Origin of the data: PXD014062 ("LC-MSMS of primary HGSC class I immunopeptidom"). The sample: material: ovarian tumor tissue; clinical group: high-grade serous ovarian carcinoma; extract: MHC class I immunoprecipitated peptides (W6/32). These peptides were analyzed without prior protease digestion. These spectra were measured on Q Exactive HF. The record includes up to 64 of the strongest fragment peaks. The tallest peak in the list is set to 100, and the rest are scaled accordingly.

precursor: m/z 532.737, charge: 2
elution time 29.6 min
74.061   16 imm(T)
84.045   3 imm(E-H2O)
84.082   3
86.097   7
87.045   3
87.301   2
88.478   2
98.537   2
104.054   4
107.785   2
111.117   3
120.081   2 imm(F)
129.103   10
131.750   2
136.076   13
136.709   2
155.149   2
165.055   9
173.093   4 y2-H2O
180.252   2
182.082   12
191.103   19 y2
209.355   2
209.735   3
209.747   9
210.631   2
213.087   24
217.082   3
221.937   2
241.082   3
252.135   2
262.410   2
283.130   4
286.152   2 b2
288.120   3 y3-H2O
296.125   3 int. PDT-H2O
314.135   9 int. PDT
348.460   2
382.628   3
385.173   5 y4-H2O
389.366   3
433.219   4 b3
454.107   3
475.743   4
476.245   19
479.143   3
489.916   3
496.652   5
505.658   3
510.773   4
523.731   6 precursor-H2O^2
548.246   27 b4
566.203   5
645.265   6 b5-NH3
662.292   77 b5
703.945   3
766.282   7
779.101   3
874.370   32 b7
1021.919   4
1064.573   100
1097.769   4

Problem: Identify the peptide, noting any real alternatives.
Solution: REFDNPDTA
Confidence: 99%